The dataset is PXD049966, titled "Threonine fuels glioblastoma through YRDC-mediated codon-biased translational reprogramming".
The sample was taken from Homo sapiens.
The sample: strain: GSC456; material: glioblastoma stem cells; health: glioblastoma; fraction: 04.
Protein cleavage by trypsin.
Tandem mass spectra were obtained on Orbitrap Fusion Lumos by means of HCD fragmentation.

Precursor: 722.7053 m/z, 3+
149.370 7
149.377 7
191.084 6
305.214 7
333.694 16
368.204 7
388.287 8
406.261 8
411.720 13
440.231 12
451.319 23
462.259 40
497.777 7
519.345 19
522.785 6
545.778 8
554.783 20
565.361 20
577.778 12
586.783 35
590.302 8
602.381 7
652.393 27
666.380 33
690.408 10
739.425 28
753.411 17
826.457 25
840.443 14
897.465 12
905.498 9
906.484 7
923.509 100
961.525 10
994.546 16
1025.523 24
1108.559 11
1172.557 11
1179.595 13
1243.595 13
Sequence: [TMTpro]-TLM[Oxidation]SSGQM[Oxidation]APSSSNK[TMTpro] 0.99
Modified residues: a TMTpro tag on the N-terminus, oxidation on M3, oxidation on M8 and a TMTpro tag on K15
Chemical formula: C76[13C]14H154N20[15N]4O32S2
Theoretical neutral mass: 2165.0954 Da
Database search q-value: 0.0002
Protein: Proteasome adapter and scaffold protein ECM29 (ECPAS, Q5VYK3)
Observed mass: 2165.094 Da
Order not fixed by the main ion series: none
Matched peaks: 923.509 = y6; 462.259 = y6 2+; 666.380 = b3; 739.425 = y4; 652.393 = y3; 826.457 = y5; 1025.523 = b7; 451.319 = y1; 565.361 = y2; 519.345 = b2; 753.411 = b4; 994.546 = y7; 840.443 = b5; 1243.595 = b9; 1179.595 = b9-CH4SO; 897.465 = b6; 1108.559 = b8-CH4SO; 1172.557 = b8; 961.525 = b7-CH4SO; 905.498 = y6-H2O; 406.261 = b1; 305.214 = intact tag; 497.777 = y7 2+; 602.381 = b3-CH4SO; 906.484 = y6-NH3